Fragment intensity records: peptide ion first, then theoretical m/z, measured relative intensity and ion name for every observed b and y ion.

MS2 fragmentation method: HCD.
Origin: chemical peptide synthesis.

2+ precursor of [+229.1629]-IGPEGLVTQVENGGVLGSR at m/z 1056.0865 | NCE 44
175.119 : 599 = y1; 262.151 : 110 = y2; 319.172 : 220 = y3; 343.254 : 999 = b1; 400.276 : 619 = b2; 432.257 : 270 = y4
531.325 : 90 = y5; 588.346 : 170 = y6; 626.371 : 430 = b4; 645.368 : 330 = y7; 683.393 : 939 = b5; 759.411 : 509 = y8
796.477 : 979 = b6; 888.453 : 160 = y9; 895.545 : 360 = b7; 987.522 : 170 = y10; 996.593 : 170 = b8; 1115.580 : 130 = y11
1124.651 : 180 = b9; 1216.628 : 210 = y12; 1223.720 : 50 = b10; 1315.696 : 140 = y13; 1352.762 : 30 = b11; 1428.781 : 30 = y14
1485.802 : 170 = y15; 1711.897 : 30 = y17; 1768.919 : 120 = y18; 1937.054 : 30 = b18

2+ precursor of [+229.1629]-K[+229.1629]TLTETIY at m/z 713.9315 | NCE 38
182.081 : 60 = y1; 295.165 : 50 = y2; 451.807 : 240 = b4++; 516.329 : 999 = b5++; 566.853 : 799 = b6++; 587.428 : 70 = b1
623.395 : 80 = b7++; 688.476 : 40 = b2; 801.560 : 40 = b3; 902.608 : 30 = b4; 1031.650 : 90 = b5; 1132.698 : 50 = b6

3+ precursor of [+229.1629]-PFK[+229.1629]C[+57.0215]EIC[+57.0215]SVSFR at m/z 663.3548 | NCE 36
175.119 : 999 = y1; 322.187 : 70 = y2; 409.219 : 120 = y3; 416.278 : 250 = b3++; 474.291 : 120 = b2; 496.294 : 190 = b4++
508.288 : 80 = y4; 560.815 : 929 = b5++; 595.320 : 170 = y5; 617.357 : 410 = b6++; 697.372 : 430 = b7++; 740.888 : 679 = b8++
755.350 : 410 = y6; 757.886 : 220 = y10++; 790.422 : 300 = b9++; 831.421 : 210 = y11++; 833.938 : 400 = b10++; 868.435 : 380 = y7
907.473 : 430 = b11++; 991.580 : 50 = b4; 997.477 : 150 = y8; 1120.623 : 60 = b5; 1157.508 : 290 = y9